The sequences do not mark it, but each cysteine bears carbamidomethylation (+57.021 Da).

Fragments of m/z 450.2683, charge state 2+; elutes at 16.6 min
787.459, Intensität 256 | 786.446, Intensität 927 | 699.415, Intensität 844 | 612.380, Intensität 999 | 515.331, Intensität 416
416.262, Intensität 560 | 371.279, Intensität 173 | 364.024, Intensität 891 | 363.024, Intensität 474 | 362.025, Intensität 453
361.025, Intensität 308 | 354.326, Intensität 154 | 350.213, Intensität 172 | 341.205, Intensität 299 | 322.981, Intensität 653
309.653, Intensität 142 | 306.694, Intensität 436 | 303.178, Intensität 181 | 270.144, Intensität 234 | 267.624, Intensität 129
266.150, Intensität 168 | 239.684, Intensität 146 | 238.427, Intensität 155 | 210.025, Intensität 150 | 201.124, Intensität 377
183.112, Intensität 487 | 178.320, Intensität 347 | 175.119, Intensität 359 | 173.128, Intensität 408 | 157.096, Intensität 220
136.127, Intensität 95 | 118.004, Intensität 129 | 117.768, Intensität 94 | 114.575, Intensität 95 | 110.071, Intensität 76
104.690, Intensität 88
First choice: LSSPVLQR
ID confidence: 0.99
Modifications: none
Theoretical neutral mass: 898.5236 Da
Precursor error: -1.7 ppm
Share of listed intensity explained: 55%
What each peak is:
173.128	a2
175.119	y1
183.112	b2-18
201.124	b2
270.144	b3-18
303.178	y2
306.694	y5^2
341.205	y6-18^2
350.213	y6^2
416.262	y3
515.331	y4
612.380	y5
699.415	y6
786.446	y7

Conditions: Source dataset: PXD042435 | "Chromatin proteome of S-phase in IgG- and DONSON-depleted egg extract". The specimen is from Xenopus laevis. Proteins were cut into peptides with trypsin. Analysis was carried out on Orbitrap Fusion Lumos.